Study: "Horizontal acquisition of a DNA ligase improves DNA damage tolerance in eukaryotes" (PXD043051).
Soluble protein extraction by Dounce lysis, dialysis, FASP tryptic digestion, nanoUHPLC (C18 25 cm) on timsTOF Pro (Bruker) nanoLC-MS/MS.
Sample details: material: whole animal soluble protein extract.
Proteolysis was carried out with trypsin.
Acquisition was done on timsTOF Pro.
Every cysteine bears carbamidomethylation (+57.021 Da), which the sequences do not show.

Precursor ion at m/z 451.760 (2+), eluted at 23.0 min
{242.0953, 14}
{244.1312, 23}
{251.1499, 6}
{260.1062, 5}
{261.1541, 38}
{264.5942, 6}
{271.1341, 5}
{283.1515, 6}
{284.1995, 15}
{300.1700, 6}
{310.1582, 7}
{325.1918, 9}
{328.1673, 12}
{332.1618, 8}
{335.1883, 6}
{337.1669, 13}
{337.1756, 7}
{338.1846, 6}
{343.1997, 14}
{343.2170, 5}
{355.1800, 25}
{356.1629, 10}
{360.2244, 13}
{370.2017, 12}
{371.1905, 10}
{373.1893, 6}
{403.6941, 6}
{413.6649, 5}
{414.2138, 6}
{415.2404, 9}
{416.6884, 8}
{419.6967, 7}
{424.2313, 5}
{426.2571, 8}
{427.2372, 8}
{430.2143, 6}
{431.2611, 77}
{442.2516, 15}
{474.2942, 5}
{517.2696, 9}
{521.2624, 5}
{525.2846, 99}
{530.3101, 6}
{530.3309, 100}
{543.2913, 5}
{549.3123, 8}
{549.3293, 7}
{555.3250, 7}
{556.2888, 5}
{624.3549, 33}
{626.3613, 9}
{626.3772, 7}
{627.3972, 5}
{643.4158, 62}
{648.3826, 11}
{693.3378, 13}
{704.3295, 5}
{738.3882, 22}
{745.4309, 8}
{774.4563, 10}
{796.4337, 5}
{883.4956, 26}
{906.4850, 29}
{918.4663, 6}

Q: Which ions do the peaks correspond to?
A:
b2-H2O	242.0953
y2-NH3	244.1312
b2	260.1062
y2	261.1541
internal IVA	284.1995
y3-NH3	343.1997
b3-H2O	355.1800
b3-NH3	356.1629
y3	360.2244
b3	373.1893
internal MIVA	415.2404
y4	431.2611
b5-H2O	525.2846
y5	530.3309
b5	543.2913
b6-H2O	624.3549
y6-NH3	626.3772
y6	643.4158
b7-H2O	738.3882
y7	774.4563

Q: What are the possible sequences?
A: QMIVAVNK
Certainty: confident
Also possible: none found

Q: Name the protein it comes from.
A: Tr-type G domain-containing protein (XAT740_LOCUS4815, A0A813VIK8, Adineta ricciae), residues 147 to 154 (not unique: other genes encoding it, 40).